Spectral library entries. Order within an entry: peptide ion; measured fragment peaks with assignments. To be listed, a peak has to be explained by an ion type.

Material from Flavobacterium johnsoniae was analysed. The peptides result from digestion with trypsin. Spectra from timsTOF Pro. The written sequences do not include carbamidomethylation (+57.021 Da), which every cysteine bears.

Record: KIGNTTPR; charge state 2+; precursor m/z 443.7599
373.22/0.019 [y3]
474.27/0.052 [y4]
588.31/0.067 [y5]
597.33/0.012 [b6-H2O]
627.32/0.023 [y6-H2O]
628.31/0.011 [y6-NH3]
645.33/1.000 [y6]
758.41/0.360 [y7]
886.51/0.251 [parent]
Assignment confidence: 99%

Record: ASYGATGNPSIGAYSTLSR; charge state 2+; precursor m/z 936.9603
287.14/0.018 [internal GATG]
304.13/0.012 [b3-H2O]
361.15/0.015 [b4-H2O]
476.28/0.017 [y4]
533.24/0.022 [b6-H2O]
563.31/0.062 [y5]
608.26/0.023 [b7]
694.31/0.045 [a8]
704.30/0.029 [b8-H2O]
705.30/0.069 [b8-NH3]
722.32/0.144 [b8]
726.38/0.039 [y6]
797.42/0.052 [y7]
819.37/0.015 [b9]
854.43/0.197 [y8]
888.37/0.025 [b10-H2O]
927.96/0.019 [parent-H2O 2+]
928.45/0.093 [parent-NH3 2+]
1054.55/0.016 [y10]
1147.54/0.024 [b13]
1151.61/0.173 [y11]
1714.84/0.061 [y17]
1872.90/1.000 [parent]
Assignment confidence: 99%